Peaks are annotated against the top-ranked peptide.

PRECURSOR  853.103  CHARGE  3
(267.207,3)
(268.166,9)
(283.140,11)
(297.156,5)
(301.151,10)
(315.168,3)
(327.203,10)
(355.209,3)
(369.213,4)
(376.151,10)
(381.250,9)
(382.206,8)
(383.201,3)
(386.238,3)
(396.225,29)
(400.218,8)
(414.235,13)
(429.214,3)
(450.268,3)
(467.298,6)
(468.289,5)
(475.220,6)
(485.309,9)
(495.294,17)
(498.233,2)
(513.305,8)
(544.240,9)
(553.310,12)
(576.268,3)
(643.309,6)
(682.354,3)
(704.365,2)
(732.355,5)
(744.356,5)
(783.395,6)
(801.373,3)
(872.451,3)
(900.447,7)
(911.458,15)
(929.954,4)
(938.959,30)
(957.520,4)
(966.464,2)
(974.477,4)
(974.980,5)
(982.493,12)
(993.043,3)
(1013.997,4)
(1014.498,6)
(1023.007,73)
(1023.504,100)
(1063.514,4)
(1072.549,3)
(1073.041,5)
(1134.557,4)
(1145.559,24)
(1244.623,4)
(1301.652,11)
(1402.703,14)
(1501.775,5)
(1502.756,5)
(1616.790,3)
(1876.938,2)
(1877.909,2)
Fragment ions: y3 +HAK = 355.209; y5 +PT = 553.310; y6 +E = 682.354; y7 +T = 783.395; y9 +GA = 911.458; y10 +A = 982.493; y11 +Y = 1145.559; y12 +V = 1244.623; y13 +G = 1301.652; y14 +T = 1402.703; y15 +V = 1501.775; y16 +D = 1616.790; y18^2 +PY = 938.959; y19^2 +A = 974.477; y20^2 +P = 1023.007; y21^2 +V = 1072.549; b3 +VLN = 327.203; b4 +S = 414.235; b5 +V = 513.305; y7-18^2 = 383.201; y18-18^2 = 929.954; y20-18^2 = 1013.997; y20-17^2 = 1014.498; b4-18 = 396.225; b5-18 = 495.294; a4 = 386.238; a5 = 485.309; VPA internal = 268.166; NSV-18 internal = 283.140; LNS-18 internal = 297.156; NSV internal = 301.151; LNS internal = 315.168; PYD internal = 376.151; PAPY internal = 429.214; PYDV internal = 475.220; PAPYD internal = 544.240; PYDVT internal = 576.268; PAPYDV internal = 643.309; y19^2 iso1 = 974.980; y20^2 iso1 = 1023.504; y21^2 iso1 = 1073.041
Interpretation: VLNSVPAPYDVTGVYAGATEPTHAK [0.99]
PTMs: none; Calculated monoisotopic mass: 2556.2860 Da; Intensity explained: 84%; Bonds covered: 17 of 24; Protein match: LarA-like N-terminal domain-containing protein (MXAN_1529, Q1DC42); Position in protein: 313-337; Organism: Myxococcus xanthus; Neutral mass: 2556.287 Da; Stretches of unproven order: V1-N3, P8-Y9, G17-A18, P21-T22, H23-K25

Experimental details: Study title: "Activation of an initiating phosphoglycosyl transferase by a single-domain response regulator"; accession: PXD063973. Organism of origin: Myxococcus xanthus DK 1622. Sample details: strain: DK1622 background; material: cells. For digestion, trypsin was used. The measurements used Orbitrap Exploris 480 as the mass spectrometer and HCD for fragmentation.